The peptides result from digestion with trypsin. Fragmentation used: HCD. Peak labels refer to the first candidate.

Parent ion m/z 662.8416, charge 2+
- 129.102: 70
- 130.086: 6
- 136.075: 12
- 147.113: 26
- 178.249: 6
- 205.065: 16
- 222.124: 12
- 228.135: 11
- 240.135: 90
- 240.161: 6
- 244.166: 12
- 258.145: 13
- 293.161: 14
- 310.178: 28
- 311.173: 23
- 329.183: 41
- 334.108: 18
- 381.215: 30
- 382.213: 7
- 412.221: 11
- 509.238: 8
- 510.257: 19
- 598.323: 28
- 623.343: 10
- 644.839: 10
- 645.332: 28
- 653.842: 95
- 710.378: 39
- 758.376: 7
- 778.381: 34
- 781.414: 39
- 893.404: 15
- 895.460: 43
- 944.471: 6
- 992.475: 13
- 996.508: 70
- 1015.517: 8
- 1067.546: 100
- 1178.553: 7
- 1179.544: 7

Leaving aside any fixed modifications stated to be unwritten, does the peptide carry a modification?
No, nothing to report.

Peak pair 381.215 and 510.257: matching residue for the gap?
The spacing comes out at 129.042. That corresponds to glutamate (E), residue mass 129.043.

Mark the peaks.
| m/z | ion |
|---|---|
| 147.11 | y(1) +K |
| 310.18 | y(2) +Y |
| 381.22 | y(3) +A |
| 510.26 | y(4) +E |
| 623.34 | y(5) +L |
| 710.38 | y(6) +S |
| 781.41 | y(7) +A |
| 895.46 | y(8) +N |
| 996.51 | y(9) +T |
| 1067.55 | y(10) +A |
| 598.32 | y(11)²⁺ +K |
| 258.15 | b(2) +EK |
| 329.18 | b(3) +A |
| 944.47 | b(9) |
| 1015.52 | b(10) +A |
| 1178.55 | b(11) +Y |
| 129.10 | y(1)-H2O |
| 130.09 | y(1)-NH3 |
| 240.14 | b(2)-H2O |
| 311.17 | b(3)-H2O |
| 412.22 | b(4)-H2O |
| 653.84 | p-H2O²⁺ |
| 136.08 | imm. Y |

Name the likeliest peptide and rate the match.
{"EKATNASLEAYK": "99%"}

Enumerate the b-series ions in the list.
b2, b3, b9, b10 and b11.